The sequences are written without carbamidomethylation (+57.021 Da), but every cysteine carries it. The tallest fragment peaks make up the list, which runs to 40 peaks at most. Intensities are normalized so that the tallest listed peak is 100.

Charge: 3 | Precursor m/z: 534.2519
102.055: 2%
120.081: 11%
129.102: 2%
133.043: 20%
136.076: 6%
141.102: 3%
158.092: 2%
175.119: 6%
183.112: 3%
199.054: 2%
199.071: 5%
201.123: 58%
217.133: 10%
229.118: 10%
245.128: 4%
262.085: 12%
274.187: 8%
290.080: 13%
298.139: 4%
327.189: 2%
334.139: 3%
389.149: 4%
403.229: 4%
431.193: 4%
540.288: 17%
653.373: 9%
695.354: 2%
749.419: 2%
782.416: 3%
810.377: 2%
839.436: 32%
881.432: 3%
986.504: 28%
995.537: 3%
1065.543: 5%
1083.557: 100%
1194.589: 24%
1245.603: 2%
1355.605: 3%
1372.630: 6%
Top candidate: DLCEPFGELHEVR
Estimated probability: 0.50
Other possibilities: DLCEPFGEIHEVR (confidence 0.50)
Precursor neutral mass: 1599.734 Da
Annotation, assuming the first:
m/z 102.055: imm E
m/z 120.081: imm F
m/z 133.043: imm C(cam)
m/z 158.092: y1-NH3
m/z 175.119: y1
m/z 201.123: a2
m/z 217.133: int PF-CO
m/z 229.118: b2
m/z 245.128: int PF
m/z 262.085: int CE-CO
m/z 274.187: y2
m/z 290.080: int CE
m/z 327.189: y5^2
m/z 334.139: int FGE
m/z 389.149: b3
m/z 403.229: y3
m/z 431.193: int EPFG
m/z 540.288: y4
m/z 653.373: y5
m/z 782.416: y6
m/z 839.436: y7
m/z 986.504: y8
m/z 1065.543: y9-H2O
m/z 1083.557: y9
m/z 1194.589: y10-H2O
m/z 1355.605: y11-NH3
m/z 1372.630: y11

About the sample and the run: The sample originates from Nicotiana benthamiana. Sample conditions: material: leaf nuclear fractions and isolated Cajal bodies; extract: fluorescence-activated sorted nuclei and particles, crosslink reversed; method: label-free, Orbitrap Exploris 480, top20 HCD; pooled peak list. For digestion, trypsin was used. Multiply charged fragments may be listed at their singly charged m/z, since the data were charge-deconvoluted.